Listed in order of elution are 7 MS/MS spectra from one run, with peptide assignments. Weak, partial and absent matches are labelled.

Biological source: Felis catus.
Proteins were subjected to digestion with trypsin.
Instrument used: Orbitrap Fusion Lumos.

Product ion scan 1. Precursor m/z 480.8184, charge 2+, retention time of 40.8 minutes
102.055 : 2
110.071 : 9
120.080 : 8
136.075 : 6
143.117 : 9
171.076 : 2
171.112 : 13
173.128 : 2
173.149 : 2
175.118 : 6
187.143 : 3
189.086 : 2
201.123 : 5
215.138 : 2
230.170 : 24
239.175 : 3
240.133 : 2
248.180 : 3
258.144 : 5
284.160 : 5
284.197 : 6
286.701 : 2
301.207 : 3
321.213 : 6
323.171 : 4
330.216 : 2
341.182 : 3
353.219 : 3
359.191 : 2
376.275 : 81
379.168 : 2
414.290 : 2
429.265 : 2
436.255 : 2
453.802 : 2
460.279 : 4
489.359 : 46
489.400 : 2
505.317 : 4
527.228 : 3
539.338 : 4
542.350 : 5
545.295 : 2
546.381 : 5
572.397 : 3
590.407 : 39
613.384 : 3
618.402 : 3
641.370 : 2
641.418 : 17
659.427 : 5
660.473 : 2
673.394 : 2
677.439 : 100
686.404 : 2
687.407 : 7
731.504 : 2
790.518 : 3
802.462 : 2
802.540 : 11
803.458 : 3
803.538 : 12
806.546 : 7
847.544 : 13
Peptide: LGISTIK[TMT6plex] (99%)
Modified residues: a TMT 6/10/11-plex tag on K7
Identified fragments:
102.055 : 2 "unknown"
110.071 : 9 "unknown"
120.080 : 8 "unknown"
136.075 : 6 "unknown"
143.117 : 9 "a(2)"
171.076 : 2 "int ST-18"
171.112 : 13 "b(2)"
173.128 : 2 "int IS-28"
173.149 : 2 "unknown"
175.118 : 6 "unknown"
187.143 : 3 "int TI-28"
189.086 : 2 "int ST"
201.123 : 5 "int IS"
215.138 : 2 "int TI"
230.170 : 24 "tag ion"
239.175 : 3 "unknown"
240.133 : 2 "int GIS-18"
248.180 : 3 "unknown"
258.144 : 5 "int GIS"
284.160 : 5 "unknown"
284.197 : 6 "b(3)"
286.701 : 2 "unknown"
301.207 : 3 "unknown"
321.213 : 6 "unknown"
323.171 : 4 "unknown"
330.216 : 2 "y(4)-18^2"
341.182 : 3 "unknown"
353.219 : 3 "b(4)-18"
359.191 : 2 "int GIST"
376.275 : 81 "y(1)"
379.168 : 2 "unknown"
414.290 : 2 "unknown"
429.265 : 2 "unknown"
436.255 : 2 "unknown"
453.802 : 2 "unknown"
460.279 : 4 "unknown"
489.359 : 46 "y(2)"
489.400 : 2 "unknown"
505.317 : 4 "unknown"
527.228 : 3 "unknown"
539.338 : 4 "unknown"
542.350 : 5 "unknown"
545.295 : 2 "unknown"
546.381 : 5 "unknown"
572.397 : 3 "y(3)-18"
590.407 : 39 "y(3)"
613.384 : 3 "unknown"
618.402 : 3 "unknown"
641.370 : 2 "unknown"
641.418 : 17 "unknown"
659.427 : 5 "y(4)-18"
660.473 : 2 "unknown"
673.394 : 2 "unknown"
677.439 : 100 "y(4)"
686.404 : 2 "unknown"
687.407 : 7 "unknown"
731.504 : 2 "unknown"
790.518 : 3 "y(5)"
802.462 : 2 "unknown"
802.540 : 11 "unknown"
803.458 : 3 "unknown"
803.538 : 12 "unknown"
806.546 : 7 "unknown"
847.544 : 13 "y(6)"

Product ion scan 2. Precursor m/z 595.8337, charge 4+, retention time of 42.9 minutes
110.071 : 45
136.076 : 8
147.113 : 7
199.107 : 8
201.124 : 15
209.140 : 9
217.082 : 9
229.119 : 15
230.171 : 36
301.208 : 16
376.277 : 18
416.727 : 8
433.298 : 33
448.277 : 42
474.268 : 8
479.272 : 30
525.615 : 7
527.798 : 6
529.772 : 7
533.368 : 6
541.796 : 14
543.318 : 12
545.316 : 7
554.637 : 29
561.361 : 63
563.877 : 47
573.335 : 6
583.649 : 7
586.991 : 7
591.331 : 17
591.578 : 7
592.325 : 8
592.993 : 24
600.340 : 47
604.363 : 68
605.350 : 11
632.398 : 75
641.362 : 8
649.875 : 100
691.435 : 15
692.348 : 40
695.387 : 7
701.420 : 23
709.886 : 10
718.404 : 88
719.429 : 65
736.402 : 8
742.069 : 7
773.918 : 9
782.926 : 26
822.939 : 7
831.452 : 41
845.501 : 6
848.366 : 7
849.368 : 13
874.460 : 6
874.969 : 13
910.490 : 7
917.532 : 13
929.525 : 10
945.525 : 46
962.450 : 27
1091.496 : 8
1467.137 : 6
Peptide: [TMT6plex]-AFLASPEHVNRPIN[Deamidated]GNGK[TMT6plex] (75%); [TMT6plex]-AFLASPEHVNRPINGN[Deamidated]GK[TMT6plex] (5%); another sequence or form (20%)
Positional isomers that this scan does not fully resolve.
Identified fragments (first sequence):
110.071 : 45 "imm H"
136.076 : 8 "unknown"
147.113 : 7 "unknown"
199.107 : 8 "unknown"
201.124 : 15 "int IN[Deamidated]-28"
209.140 : 9 "unknown"
217.082 : 9 "unknown"
229.119 : 15 "int IN[Deamidated]"
230.171 : 36 "tag ion"
301.208 : 16 "b(1)"
376.277 : 18 "y(1)"
416.727 : 8 "unknown"
433.298 : 33 "y(2)"
448.277 : 42 "b(2)"
474.268 : 8 "unknown"
479.272 : 30 "y(11)^3"
525.615 : 7 "unknown"
527.798 : 6 "unknown"
529.772 : 7 "unknown"
533.368 : 6 "a(3)"
541.796 : 14 "b(8)^2"
543.318 : 12 "y(8)^2"
545.316 : 7 "unknown"
554.637 : 29 "y(13)^3"
561.361 : 63 "b(3)"
563.877 : 47 "unknown"
573.335 : 6 "unknown"
583.649 : 7 "y(14)^3"
586.991 : 7 "unknown"
591.331 : 17 "b(9)^2"
591.578 : 7 "parent-17^4"
592.325 : 8 "unknown"
592.993 : 24 "b(14)^3"
600.340 : 47 "y(9)^2"
604.363 : 68 "y(4)"
605.350 : 11 "unknown"
632.398 : 75 "b(4)"
641.362 : 8 "y(10)-17^2"
649.875 : 100 "y(10)^2"
691.435 : 15 "a(5)"
692.348 : 40 "unknown"
695.387 : 7 "unknown"
701.420 : 23 "b(5)-18"
709.886 : 10 "y(11)-17^2"
718.404 : 88 "y(11)^2"
719.429 : 65 "b(5)"
736.402 : 8 "unknown"
742.069 : 7 "unknown"
773.918 : 9 "y(12)-18^2"
782.926 : 26 "y(12)^2"
822.939 : 7 "y(13)-17^2"
831.452 : 41 "y(13)^2"
845.501 : 6 "unknown"
848.366 : 7 "unknown"
849.368 : 13 "unknown"
874.460 : 6 "unknown"
874.969 : 13 "y(14)^2"
910.490 : 7 "y(15)^2"
917.532 : 13 "a(7)"
929.525 : 10 "y(7)"
945.525 : 46 "b(7)"
962.450 : 27 "unknown"
1091.496 : 8 "unknown"
1467.137 : 6 "unknown"

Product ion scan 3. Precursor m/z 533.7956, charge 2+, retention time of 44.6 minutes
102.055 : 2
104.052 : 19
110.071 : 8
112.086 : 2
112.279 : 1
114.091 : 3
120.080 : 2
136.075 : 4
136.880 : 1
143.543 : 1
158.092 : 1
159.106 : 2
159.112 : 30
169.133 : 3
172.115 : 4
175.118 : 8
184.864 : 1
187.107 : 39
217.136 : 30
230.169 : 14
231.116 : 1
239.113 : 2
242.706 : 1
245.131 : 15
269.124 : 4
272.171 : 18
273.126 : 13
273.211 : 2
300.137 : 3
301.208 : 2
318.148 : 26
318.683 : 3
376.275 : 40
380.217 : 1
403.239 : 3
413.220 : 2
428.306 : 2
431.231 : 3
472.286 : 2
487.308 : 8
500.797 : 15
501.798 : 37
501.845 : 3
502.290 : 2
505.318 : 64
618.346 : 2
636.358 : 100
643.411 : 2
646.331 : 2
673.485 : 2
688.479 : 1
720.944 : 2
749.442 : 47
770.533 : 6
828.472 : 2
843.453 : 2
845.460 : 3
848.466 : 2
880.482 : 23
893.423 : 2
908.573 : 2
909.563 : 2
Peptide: SVMLMEK[TMT6plex] (98%)
Modified residues: a TMT 6/10/11-plex tag on K7
Identified fragments:
102.055 : 2 "imm E"
104.052 : 19 "imm M"
110.071 : 8 "unknown"
112.086 : 2 "unknown"
112.279 : 1 "unknown"
114.091 : 3 "unknown"
120.080 : 2 "unknown"
136.075 : 4 "unknown"
136.880 : 1 "unknown"
143.543 : 1 "unknown"
158.092 : 1 "unknown"
159.106 : 2 "unknown"
159.112 : 30 "a(2)"
169.133 : 3 "unknown"
172.115 : 4 "unknown"
175.118 : 8 "unknown"
184.864 : 1 "unknown"
187.107 : 39 "b(2)"
217.136 : 30 "int ML-28"
230.169 : 14 "tag ion"
231.116 : 1 "int VM"
239.113 : 2 "unknown"
242.706 : 1 "unknown"
245.131 : 15 "int ML"
269.124 : 4 "unknown"
272.171 : 18 "unknown"
273.126 : 13 "unknown"
273.211 : 2 "unknown"
300.137 : 3 "b(3)-18"
301.208 : 2 "unknown"
318.148 : 26 "b(3)"
318.683 : 3 "unknown"
376.275 : 40 "y(1)"
380.217 : 1 "unknown"
403.239 : 3 "a(4)"
413.220 : 2 "b(4)-18"
428.306 : 2 "unknown"
431.231 : 3 "b(4)"
472.286 : 2 "unknown"
487.308 : 8 "y(2)-18"
500.797 : 15 "unknown"
501.798 : 37 "unknown"
501.845 : 3 "unknown"
502.290 : 2 "unknown"
505.318 : 64 "y(2)"
618.346 : 2 "y(3)-18"
636.358 : 100 "y(3)"
643.411 : 2 "unknown"
646.331 : 2 "unknown"
673.485 : 2 "unknown"
688.479 : 1 "unknown"
720.944 : 2 "unknown"
749.442 : 47 "y(4)"
770.533 : 6 "unknown"
828.472 : 2 "unknown"
843.453 : 2 "unknown"
845.460 : 3 "unknown"
848.466 : 2 "unknown"
880.482 : 23 "y(5)"
893.423 : 2 "unknown"
908.573 : 2 "unknown"
909.563 : 2 "unknown"

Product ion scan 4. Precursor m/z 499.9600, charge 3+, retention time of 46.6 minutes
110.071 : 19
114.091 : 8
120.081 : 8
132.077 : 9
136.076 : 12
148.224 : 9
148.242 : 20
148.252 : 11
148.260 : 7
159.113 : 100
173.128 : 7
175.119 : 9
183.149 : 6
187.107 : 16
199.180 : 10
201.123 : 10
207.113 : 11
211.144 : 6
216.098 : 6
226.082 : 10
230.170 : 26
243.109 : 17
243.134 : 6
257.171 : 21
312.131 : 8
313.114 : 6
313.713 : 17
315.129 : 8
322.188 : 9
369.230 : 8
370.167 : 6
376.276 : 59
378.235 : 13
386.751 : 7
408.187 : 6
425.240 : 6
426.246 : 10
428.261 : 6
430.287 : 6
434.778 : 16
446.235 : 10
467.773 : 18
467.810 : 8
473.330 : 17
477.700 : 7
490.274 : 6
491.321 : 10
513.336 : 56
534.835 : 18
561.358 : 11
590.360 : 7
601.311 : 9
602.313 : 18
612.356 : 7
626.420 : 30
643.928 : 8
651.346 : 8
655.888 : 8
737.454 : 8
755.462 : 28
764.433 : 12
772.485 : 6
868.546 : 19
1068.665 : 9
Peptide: [TMT6plex]-VTVPENIPVGSR with an M+1 precursor (20%); [TMT6plex]-SIPVEDNHK[TMT6plex] with an M+1 precursor (15%); another sequence or form (65%)
The evidence is split between these peptides.
Identified fragments (first sequence):
110.071 : 19 "unknown"
114.091 : 8 "unknown"
120.081 : 8 "unknown"
132.077 : 9 "unknown"
136.076 : 12 "unknown"
148.224 : 9 "unknown"
148.242 : 20 "unknown"
148.252 : 11 "unknown"
148.260 : 7 "unknown"
159.113 : 100 "unknown"
173.128 : 7 "unknown"
175.119 : 9 "y(1)"
183.149 : 6 "unknown"
187.107 : 16 "unknown"
199.180 : 10 "unknown"
201.123 : 10 "unknown"
207.113 : 11 "unknown"
211.144 : 6 "unknown"
216.098 : 6 "unknown"
226.082 : 10 "unknown"
230.170 : 26 "tag ion"
243.109 : 17 "unknown"
243.134 : 6 "unknown"
257.171 : 21 "unknown"
312.131 : 8 "unknown"
313.114 : 6 "unknown"
313.713 : 17 "unknown"
315.129 : 8 "unknown"
322.188 : 9 "unknown"
369.230 : 8 "unknown"
370.167 : 6 "unknown"
376.276 : 59 "unknown"
378.235 : 13 "unknown"
386.751 : 7 "unknown"
408.187 : 6 "unknown"
425.240 : 6 "unknown"
426.246 : 10 "unknown"
428.261 : 6 "unknown"
430.287 : 6 "b(2)"
434.778 : 16 "unknown"
446.235 : 10 "unknown"
467.773 : 18 "unknown"
467.810 : 8 "unknown"
473.330 : 17 "unknown"
477.700 : 7 "unknown"
490.274 : 6 "unknown"
491.321 : 10 "unknown"
513.336 : 56 "unknown"
534.835 : 18 "unknown"
561.358 : 11 "unknown"
590.360 : 7 "unknown"
601.311 : 9 "unknown"
602.313 : 18 "unknown"
612.356 : 7 "unknown"
626.420 : 30 "b(4)"
643.928 : 8 "unknown"
651.346 : 8 "unknown"
655.888 : 8 "unknown"
737.454 : 8 "unknown"
755.462 : 28 "b(5)"
764.433 : 12 "unknown"
772.485 : 6 "unknown"
868.546 : 19 "unknown"
1068.665 : 9 "unknown"

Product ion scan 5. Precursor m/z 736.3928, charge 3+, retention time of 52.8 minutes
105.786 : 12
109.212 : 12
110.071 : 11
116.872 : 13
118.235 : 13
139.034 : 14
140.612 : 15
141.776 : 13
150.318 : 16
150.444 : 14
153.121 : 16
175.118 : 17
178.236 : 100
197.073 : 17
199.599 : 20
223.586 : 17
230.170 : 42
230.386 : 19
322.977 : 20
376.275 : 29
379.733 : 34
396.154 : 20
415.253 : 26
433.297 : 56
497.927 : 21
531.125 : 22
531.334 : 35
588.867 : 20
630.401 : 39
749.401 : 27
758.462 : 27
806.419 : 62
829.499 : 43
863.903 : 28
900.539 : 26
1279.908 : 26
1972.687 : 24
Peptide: [TMT6plex]-TSIVQAATGGGTGAGGGSN[Deamidated]GK[TMT6plex] (90%)
Modified residues: a TMT 6/10/11-plex tag on the N-terminus, deamidation on N19 and a TMT 6/10/11-plex tag on K21
Identified fragments:
105.786 : 12 "unknown"
109.212 : 12 "unknown"
110.071 : 11 "unknown"
116.872 : 13 "unknown"
118.235 : 13 "unknown"
139.034 : 14 "unknown"
140.612 : 15 "unknown"
141.776 : 13 "unknown"
150.318 : 16 "unknown"
150.444 : 14 "unknown"
153.121 : 16 "unknown"
175.118 : 17 "unknown"
178.236 : 100 "unknown"
197.073 : 17 "unknown"
199.599 : 20 "unknown"
223.586 : 17 "unknown"
230.170 : 42 "tag ion"
230.386 : 19 "unknown"
322.977 : 20 "unknown"
376.275 : 29 "y(1)"
379.733 : 34 "unknown"
396.154 : 20 "unknown"
415.253 : 26 "unknown"
433.297 : 56 "y(2)"
497.927 : 21 "unknown"
531.125 : 22 "unknown"
531.334 : 35 "b(3)"
588.867 : 20 "unknown"
630.401 : 39 "b(4)"
749.401 : 27 "y(6)"
758.462 : 27 "b(5)"
806.419 : 62 "y(7)"
829.499 : 43 "b(6)"
863.903 : 28 "unknown"
900.539 : 26 "b(7)"
1279.908 : 26 "unknown"
1972.687 : 24 "unknown"

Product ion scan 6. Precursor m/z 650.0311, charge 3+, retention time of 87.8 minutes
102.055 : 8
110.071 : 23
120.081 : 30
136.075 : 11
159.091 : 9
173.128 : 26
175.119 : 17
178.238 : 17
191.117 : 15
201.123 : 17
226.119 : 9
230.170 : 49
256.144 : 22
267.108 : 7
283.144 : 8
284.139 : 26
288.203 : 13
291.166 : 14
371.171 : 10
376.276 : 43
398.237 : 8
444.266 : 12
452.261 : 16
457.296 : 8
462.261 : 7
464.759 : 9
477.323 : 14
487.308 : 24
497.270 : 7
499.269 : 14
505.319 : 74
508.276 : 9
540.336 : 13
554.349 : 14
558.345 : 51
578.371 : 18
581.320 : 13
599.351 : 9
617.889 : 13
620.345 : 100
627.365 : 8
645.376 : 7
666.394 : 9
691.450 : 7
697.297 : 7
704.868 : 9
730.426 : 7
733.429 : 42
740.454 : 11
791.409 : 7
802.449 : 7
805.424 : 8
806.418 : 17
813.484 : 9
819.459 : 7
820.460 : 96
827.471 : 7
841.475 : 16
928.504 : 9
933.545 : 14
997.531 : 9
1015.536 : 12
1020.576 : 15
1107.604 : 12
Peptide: EK[TMT6plex]APWSSLSIDEK[TMT6plex] (98%)
Modified residues: a TMT 6/10/11-plex tag on K2 and a TMT 6/10/11-plex tag on K13
Identified fragments:
102.055 : 8 "a(1)"
110.071 : 23 "unknown"
120.081 : 30 "unknown"
136.075 : 11 "unknown"
159.091 : 9 "imm W"
173.128 : 26 "int SL-28"
175.119 : 17 "unknown"
178.238 : 17 "unknown"
191.117 : 15 "unknown"
201.123 : 17 "int SL"
226.119 : 9 "unknown"
230.170 : 49 "tag ion"
256.144 : 22 "int PW-28"
267.108 : 7 "unknown"
283.144 : 8 "unknown"
284.139 : 26 "int PW"
288.203 : 13 "unknown"
291.166 : 14 "unknown"
371.171 : 10 "int PWS"
376.276 : 43 "y(1)"
398.237 : 8 "unknown"
444.266 : 12 "unknown"
452.261 : 16 "unknown"
457.296 : 8 "unknown"
462.261 : 7 "unknown"
464.759 : 9 "b(6)^2"
477.323 : 14 "unknown"
487.308 : 24 "b(2)"
497.270 : 7 "unknown"
499.269 : 14 "b(7)-18^2"
505.319 : 74 "y(2)"
508.276 : 9 "b(7)^2"
540.336 : 13 "b(3)-18"
554.349 : 14 "unknown"
558.345 : 51 "b(3)"
578.371 : 18 "unknown"
581.320 : 13 "unknown"
599.351 : 9 "unknown"
617.889 : 13 "unknown"
620.345 : 100 "y(3)"
627.365 : 8 "unknown"
645.376 : 7 "unknown"
666.394 : 9 "unknown"
691.450 : 7 "unknown"
697.297 : 7 "unknown"
704.868 : 9 "unknown"
730.426 : 7 "unknown"
733.429 : 42 "y(4)"
740.454 : 11 "unknown"
791.409 : 7 "unknown"
802.449 : 7 "y(5)-18"
805.424 : 8 "unknown"
806.418 : 17 "unknown"
813.484 : 9 "a(5)"
819.459 : 7 "unknown"
820.460 : 96 "y(5)"
827.471 : 7 "unknown"
841.475 : 16 "b(5)"
928.504 : 9 "b(6)"
933.545 : 14 "y(6)"
997.531 : 9 "b(7)-18"
1015.536 : 12 "b(7)"
1020.576 : 15 "y(7)"
1107.604 : 12 "y(8)"

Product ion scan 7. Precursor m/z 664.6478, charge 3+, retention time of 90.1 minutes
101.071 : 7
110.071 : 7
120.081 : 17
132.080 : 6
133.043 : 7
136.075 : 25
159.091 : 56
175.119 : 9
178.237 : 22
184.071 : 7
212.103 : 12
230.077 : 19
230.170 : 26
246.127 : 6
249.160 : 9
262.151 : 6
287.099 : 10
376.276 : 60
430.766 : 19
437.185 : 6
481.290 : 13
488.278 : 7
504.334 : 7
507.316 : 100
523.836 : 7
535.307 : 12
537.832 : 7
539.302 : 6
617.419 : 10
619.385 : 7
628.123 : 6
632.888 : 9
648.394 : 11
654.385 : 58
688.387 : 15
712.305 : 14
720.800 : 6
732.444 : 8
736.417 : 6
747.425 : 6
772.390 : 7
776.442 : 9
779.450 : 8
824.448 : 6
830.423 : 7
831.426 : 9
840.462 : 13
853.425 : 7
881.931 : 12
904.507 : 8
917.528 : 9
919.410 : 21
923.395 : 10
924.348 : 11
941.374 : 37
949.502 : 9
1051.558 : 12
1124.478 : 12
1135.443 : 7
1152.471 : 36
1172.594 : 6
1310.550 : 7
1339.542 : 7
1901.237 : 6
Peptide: NDGYYRGDPNWFMK[TMT6plex] (99%)
Modified residues: a TMT 6/10/11-plex tag on K14
Identified fragments:
101.071 : 7 "unknown"
110.071 : 7 "unknown"
120.081 : 17 "imm F"
132.080 : 6 "unknown"
133.043 : 7 "unknown"
136.075 : 25 "imm Y"
159.091 : 56 "imm W"
175.119 : 9 "unknown"
178.237 : 22 "unknown"
184.071 : 7 "unknown"
212.103 : 12 "int PN"
230.077 : 19 "b(2)"
230.170 : 26 "tag ion"
246.127 : 6 "unknown"
249.160 : 9 "unknown"
262.151 : 6 "unknown"
287.099 : 10 "b(3)"
376.276 : 60 "y(1)"
430.766 : 19 "unknown"
437.185 : 6 "unknown"
481.290 : 13 "unknown"
488.278 : 7 "unknown"
504.334 : 7 "unknown"
507.316 : 100 "y(2)"
523.836 : 7 "unknown"
535.307 : 12 "unknown"
537.832 : 7 "unknown"
539.302 : 6 "unknown"
617.419 : 10 "unknown"
619.385 : 7 "unknown"
628.123 : 6 "unknown"
632.888 : 9 "unknown"
648.394 : 11 "unknown"
654.385 : 58 "y(3)"
688.387 : 15 "unknown"
712.305 : 14 "unknown"
720.800 : 6 "unknown"
732.444 : 8 "unknown"
736.417 : 6 "unknown"
747.425 : 6 "unknown"
772.390 : 7 "unknown"
776.442 : 9 "unknown"
779.450 : 8 "unknown"
824.448 : 6 "unknown"
830.423 : 7 "unknown"
831.426 : 9 "unknown"
840.462 : 13 "y(4)"
853.425 : 7 "y(11)^2"
881.931 : 12 "y(12)^2"
904.507 : 8 "unknown"
917.528 : 9 "unknown"
919.410 : 21 "unknown"
923.395 : 10 "unknown"
924.348 : 11 "b(8)-17"
941.374 : 37 "b(8)"
949.502 : 9 "unknown"
1051.558 : 12 "y(6)"
1124.478 : 12 "a(10)"
1135.443 : 7 "b(10)-17"
1152.471 : 36 "b(10)"
1172.594 : 6 "unknown"
1310.550 : 7 "unknown"
1339.542 : 7 "unknown"
1901.237 : 6 "unknown"